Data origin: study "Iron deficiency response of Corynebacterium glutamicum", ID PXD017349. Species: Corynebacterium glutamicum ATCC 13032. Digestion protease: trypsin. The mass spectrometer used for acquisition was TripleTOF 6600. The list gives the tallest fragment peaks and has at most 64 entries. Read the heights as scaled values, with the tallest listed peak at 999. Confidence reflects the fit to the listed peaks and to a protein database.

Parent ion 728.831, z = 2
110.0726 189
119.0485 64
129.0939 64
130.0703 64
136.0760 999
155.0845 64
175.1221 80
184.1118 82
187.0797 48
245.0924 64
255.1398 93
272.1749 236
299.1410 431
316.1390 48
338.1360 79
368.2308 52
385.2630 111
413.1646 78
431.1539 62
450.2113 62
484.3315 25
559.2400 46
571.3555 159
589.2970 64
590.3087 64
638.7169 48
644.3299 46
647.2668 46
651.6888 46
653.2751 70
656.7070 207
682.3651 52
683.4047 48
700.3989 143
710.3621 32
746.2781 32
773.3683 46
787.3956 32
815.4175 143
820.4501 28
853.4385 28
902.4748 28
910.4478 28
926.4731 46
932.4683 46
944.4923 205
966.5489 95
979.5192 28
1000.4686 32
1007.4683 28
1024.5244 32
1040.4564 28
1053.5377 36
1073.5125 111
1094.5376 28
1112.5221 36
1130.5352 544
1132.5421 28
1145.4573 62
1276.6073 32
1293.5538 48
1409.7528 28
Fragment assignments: y1+ (175.1221) | y2+ (272.1749) | y3+ (385.2630) | y4+ (484.3315) | y5+ (571.3555) | y6+ (700.3989) | y7+ (815.4175) | y9+ (1073.5125) | y10+ (1130.5352) | y3-NH3+ (368.2308) | y8-H2O+ (926.4731) | y10-H2O+ (1112.5221) | a2+ (299.1410) | immonium Y (136.0760)
Ranking: {"YYGEEDESVLPR": "secure"}
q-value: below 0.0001
Measured neutral mass: 1455.647 Da